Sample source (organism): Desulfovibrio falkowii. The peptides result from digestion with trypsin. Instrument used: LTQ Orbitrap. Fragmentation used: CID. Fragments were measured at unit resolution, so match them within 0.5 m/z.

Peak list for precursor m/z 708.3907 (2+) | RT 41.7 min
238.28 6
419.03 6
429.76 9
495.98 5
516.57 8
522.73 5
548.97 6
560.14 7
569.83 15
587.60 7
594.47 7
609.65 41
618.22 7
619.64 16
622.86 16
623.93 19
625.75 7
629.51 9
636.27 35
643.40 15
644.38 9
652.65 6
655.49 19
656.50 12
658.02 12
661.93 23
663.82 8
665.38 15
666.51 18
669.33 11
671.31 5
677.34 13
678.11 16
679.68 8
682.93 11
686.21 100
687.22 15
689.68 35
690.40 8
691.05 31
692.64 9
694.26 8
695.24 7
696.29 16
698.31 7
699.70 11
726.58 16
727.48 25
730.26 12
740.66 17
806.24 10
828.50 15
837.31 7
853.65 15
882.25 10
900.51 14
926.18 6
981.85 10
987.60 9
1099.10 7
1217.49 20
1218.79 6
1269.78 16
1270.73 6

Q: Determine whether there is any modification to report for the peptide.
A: No, none to report.

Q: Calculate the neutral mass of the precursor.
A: 1414.767 Da, obtained as 2 × (m/z − 1.00728).

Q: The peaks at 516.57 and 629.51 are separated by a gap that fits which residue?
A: Taking the difference yields 112.94, in agreement with leucine or isoleucine (L/I), residue mass 113.08.

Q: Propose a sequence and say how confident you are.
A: TPTEEQTLKQLK
Conf.: 0.99

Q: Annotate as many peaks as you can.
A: 516.57 = y4, 629.51 = y5, 730.26 = y6, 429.76 = y7²⁺, 987.60 = y8, 1217.49 = y10, 609.65 = y10²⁺, 658.02 = y11²⁺, 686.21 = b6, 900.51 = b8, 1269.78 = b11, 669.33 = b6-NH3, 699.70 = p-H2O²⁺, 687.22 = b6 13C, 1270.73 = b11 13C

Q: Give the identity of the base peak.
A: You are looking at b6 at m/z 686.21, which corresponds to the first 6 residues (TPTEEQ), charge 1+.

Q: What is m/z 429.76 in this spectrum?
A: m/z 429.76 corresponds to y7²⁺, i.e. the last 7 residues (QTLKQLK), charge 2+.

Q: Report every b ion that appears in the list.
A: b6, b8 and b11.